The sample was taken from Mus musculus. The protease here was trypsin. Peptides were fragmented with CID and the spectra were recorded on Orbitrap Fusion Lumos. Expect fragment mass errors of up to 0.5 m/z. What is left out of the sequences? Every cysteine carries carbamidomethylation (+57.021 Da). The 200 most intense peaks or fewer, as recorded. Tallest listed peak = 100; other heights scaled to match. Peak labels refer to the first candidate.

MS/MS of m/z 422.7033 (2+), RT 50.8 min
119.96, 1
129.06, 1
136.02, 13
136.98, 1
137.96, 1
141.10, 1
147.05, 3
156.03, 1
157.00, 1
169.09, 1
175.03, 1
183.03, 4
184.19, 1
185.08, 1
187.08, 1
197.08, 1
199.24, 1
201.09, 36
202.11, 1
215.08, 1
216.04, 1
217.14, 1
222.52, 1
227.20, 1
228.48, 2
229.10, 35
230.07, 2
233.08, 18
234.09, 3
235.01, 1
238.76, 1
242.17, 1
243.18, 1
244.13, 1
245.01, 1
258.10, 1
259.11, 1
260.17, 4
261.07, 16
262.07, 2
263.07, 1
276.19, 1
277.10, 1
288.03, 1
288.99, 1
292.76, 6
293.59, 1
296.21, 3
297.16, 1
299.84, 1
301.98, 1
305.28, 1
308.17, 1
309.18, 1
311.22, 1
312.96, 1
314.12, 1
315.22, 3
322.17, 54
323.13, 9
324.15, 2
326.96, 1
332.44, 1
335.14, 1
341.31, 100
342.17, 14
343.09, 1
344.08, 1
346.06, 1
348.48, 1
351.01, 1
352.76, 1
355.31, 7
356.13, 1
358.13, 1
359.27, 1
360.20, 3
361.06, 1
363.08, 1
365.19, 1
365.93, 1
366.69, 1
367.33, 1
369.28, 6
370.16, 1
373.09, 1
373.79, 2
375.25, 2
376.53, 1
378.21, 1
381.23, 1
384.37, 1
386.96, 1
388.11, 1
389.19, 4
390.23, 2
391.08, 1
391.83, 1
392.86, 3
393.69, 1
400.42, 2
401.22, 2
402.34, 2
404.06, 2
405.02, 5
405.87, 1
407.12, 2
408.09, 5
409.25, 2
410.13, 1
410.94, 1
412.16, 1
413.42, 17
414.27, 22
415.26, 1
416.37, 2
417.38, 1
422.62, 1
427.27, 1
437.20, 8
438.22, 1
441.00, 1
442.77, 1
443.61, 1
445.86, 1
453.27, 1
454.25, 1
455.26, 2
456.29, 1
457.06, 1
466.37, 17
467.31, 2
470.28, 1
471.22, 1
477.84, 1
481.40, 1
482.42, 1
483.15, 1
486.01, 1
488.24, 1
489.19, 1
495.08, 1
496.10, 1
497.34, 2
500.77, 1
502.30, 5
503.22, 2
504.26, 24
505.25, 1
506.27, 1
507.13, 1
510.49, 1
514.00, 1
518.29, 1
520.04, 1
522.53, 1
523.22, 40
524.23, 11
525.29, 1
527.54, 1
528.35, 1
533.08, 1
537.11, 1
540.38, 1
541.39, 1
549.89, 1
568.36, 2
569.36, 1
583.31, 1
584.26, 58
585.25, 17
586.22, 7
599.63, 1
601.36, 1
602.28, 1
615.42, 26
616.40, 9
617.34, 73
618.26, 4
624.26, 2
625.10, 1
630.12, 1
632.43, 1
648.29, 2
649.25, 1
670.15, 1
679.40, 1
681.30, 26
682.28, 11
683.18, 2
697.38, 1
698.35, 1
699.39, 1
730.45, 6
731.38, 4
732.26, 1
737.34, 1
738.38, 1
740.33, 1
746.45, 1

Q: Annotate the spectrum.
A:
147.05,y1+
341.31,y3+
229.10,b2+
360.20,b3+
504.26,b5+
201.09,a2+
505.25,b5+ 13C

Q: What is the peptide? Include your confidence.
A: IDMGSHGK [probable]

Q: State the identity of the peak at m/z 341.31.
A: Peak m/z 341.31 -> y3+: the last 3 residues (HGK), charge 1+.

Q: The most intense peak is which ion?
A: m/z: 341.31 | Ion: y3+ | Description: the last 3 residues (HGK), charge 1+

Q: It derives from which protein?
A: ERBB receptor feedback inhibitor 1 (Errfi1, Q99JZ7), residues 444 to 451.